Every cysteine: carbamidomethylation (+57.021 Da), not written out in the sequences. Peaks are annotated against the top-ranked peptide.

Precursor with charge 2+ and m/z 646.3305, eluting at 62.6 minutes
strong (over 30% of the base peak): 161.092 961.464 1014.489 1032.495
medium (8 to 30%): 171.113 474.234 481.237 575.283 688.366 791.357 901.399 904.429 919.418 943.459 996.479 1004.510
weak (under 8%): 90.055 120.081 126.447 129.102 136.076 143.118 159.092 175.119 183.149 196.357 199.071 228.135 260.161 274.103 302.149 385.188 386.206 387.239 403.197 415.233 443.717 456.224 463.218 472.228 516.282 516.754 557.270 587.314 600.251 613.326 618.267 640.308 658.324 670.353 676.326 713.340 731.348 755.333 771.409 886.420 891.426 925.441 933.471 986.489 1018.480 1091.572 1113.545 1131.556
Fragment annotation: y1 (90.055), Imm-F (120.081), int(AV-CO) (143.118), y2 (161.092), int(AV) (171.113), a2 (183.149), int(GAV) (228.135), y3 (260.161), int(TDG) (274.103), int(PGF) (302.149), a4 (387.239), int(PGFT) (403.197), b4 (415.233), int(PGFTA) (474.234), b5 (516.282), int(PGFTAT) (575.283), b6 (587.314), b7-H2O (670.353), b7 (688.366), b8-H2O (771.409), b9-H2O (886.420), b9 (904.429), a10 (933.471), b10-H2O (943.459), b10 (961.464), a11 (1004.510), b11-H2O (1014.489), b11 (1032.495), b12-H2O (1113.545), b12 (1131.556)
Suggested sequence: LPGFTATTDGAVAA (confident)
Modifications: none
Theoretical neutral mass: 1290.6456 Da
Explained intensity: 72%
Backbone bonds with an ion: 9 of 13
Protein: CsbD-like domain-containing protein (SMACR_07519, A0A8S8ZYG0)
Specificity: one end was not made by the enzyme
Residues the ladder does not order: L1-F4, T8-D9

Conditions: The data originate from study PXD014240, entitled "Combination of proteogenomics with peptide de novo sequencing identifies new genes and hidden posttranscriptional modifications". Sampled organism(s): Sordaria macrospora. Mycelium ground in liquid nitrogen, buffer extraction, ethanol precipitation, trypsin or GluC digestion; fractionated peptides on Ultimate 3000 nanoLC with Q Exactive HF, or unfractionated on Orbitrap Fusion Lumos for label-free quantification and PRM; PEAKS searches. Sample conditions: strain: R19027 (wild type); genotype: wild type; genome: PRJNA391581; material: mycelium; time: 7 days; medium: BMM liquid medium; method: trypsin digestion, pH 8. The digestion used trypsin.